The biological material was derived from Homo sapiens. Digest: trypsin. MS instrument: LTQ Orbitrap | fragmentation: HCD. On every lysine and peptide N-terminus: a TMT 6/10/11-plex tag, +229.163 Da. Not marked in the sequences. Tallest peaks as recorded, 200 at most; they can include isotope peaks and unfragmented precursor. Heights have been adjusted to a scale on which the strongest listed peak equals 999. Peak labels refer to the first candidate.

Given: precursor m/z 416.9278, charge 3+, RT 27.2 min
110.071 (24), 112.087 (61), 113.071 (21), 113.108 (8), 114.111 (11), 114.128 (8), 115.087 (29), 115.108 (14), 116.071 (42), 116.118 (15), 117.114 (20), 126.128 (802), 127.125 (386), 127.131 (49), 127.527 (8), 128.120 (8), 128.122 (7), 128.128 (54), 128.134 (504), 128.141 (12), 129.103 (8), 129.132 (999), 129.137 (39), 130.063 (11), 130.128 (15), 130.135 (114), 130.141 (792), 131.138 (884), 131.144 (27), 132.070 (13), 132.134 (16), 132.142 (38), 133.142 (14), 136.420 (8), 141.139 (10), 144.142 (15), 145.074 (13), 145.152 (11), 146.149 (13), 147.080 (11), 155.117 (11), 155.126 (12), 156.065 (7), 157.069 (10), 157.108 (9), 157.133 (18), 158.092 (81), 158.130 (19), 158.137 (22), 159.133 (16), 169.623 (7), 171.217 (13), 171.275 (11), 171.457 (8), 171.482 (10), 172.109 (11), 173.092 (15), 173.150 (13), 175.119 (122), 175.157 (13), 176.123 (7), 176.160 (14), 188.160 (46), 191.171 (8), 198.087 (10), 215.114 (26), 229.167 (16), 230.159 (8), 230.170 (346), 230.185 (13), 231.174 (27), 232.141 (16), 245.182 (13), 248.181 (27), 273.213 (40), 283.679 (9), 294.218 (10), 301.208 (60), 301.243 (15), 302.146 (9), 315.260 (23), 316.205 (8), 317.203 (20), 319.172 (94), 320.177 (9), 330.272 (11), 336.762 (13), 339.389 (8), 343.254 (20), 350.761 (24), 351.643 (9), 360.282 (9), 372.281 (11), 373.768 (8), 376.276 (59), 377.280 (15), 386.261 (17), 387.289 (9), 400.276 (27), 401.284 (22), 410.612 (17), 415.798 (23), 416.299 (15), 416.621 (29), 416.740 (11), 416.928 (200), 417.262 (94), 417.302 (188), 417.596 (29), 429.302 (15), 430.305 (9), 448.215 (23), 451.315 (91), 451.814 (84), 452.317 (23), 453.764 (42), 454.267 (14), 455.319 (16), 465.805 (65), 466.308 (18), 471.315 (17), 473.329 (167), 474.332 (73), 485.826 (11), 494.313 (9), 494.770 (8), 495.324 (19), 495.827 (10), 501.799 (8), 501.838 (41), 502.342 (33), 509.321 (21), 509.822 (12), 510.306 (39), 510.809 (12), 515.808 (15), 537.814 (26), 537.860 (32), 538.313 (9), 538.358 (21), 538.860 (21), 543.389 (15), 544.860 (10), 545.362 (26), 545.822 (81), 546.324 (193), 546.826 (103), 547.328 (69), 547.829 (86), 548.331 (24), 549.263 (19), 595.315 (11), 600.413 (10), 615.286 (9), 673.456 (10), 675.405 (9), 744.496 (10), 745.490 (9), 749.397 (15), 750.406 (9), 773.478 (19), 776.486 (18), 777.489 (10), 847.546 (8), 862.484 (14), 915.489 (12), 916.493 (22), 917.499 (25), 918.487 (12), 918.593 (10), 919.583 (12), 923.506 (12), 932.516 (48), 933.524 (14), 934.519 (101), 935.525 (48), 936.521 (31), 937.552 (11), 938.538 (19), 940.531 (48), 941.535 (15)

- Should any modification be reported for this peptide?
  No, nothing to report.

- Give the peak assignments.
  112.087 -> imm(R-NH3), 126.128 -> reporter ion, 127.125 -> reporter ion, 127.131 -> reporter ion, 128.122 -> reporter ion, 128.128 -> reporter ion, 128.134 -> reporter ion, 128.141 -> reporter ion, 129.132 -> reporter ion, 129.137 -> reporter ion, 130.128 -> reporter ion, 130.135 -> reporter ion, 130.141 -> reporter ion, 131.138 -> reporter ion, 131.144 -> reporter ion, 157.108 -> y(1)-H2O, 158.092 -> y(1)-NH3, 175.119 -> y(1), 176.123 -> y(1)+i, 215.114 -> y(2)-NH3, 230.170 -> intact tag, 231.174 -> intact tag+i, 232.141 -> y(2), 302.146 -> y(3)-NH3, 315.260 -> a(1), 319.172 -> y(3), 320.177 -> y(3)+i, 343.254 -> b(1), 350.761 -> b(2)^2, 416.928 -> precursor^3, 417.262 -> precursor^3+i, 417.596 -> precursor^3+2i, 448.215 -> y(4), 453.764 -> y(6)^2, 454.267 -> y(6)^2+i, 465.805 -> b(4)^2, 466.308 -> b(4)^2+i, 509.321 -> b(5)^2, 509.822 -> b(5)^2+i, 549.263 -> y(5)

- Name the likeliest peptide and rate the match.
  IKTESGR [confident, 99%]